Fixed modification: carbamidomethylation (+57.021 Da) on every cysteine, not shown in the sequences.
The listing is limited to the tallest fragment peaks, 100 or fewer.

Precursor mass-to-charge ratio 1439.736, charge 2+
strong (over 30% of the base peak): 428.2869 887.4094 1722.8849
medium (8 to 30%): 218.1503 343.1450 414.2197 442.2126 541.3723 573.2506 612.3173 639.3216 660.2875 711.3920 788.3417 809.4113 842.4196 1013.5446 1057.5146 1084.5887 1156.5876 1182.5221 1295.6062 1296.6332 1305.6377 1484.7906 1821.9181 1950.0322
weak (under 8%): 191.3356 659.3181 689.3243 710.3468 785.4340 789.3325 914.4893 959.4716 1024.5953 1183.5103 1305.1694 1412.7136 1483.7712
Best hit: GLVPMGGVMSGAVPAAAAQEAVEEDIPIAK - almost certain, 99%
Modified residues: none
Share of listed intensity explained: 63%
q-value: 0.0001
Protein match: Large ribosomal subunit protein bL12m (MRPL12, P52815)
Location: 96-125
Taxon: Homo sapiens
Termini: one end was not made by the enzyme
Order not fixed by the main ion series: G1-V3, P4-G7, G11-A12, P14-A16, A18-E20, E24-D25, P27-I28, A29-K30
Peak assignments: 218.1503 (y2); 343.1450 (PMGG internal); 428.2869 (y4); 442.2126 (PMGGV internal); 541.3723 (y5); 573.2506 (PMGGVM internal); 612.3173 (b7); 711.3920 (b8); 785.4340 (y7); 842.4196 (b9); 914.4893 (y8); 1013.5446 (y9); 1057.5146 (b12); 1084.5887 (y10); 1156.5876 (b13); 1296.6332 (y27-NH3^2); 1305.1694 (y27^2); 1412.7136 (y13); 1483.7712 (y14); 1722.8849 (y17); 1950.0322 (y20)

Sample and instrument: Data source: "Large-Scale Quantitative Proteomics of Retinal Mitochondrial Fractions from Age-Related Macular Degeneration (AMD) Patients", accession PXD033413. The sample was sourced from Homo sapiens. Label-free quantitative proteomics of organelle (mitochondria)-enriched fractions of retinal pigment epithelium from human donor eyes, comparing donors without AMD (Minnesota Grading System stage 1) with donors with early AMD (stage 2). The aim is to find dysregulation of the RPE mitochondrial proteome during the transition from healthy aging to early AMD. The digestion used trypsin. Recorded on Orbitrap Fusion Lumos.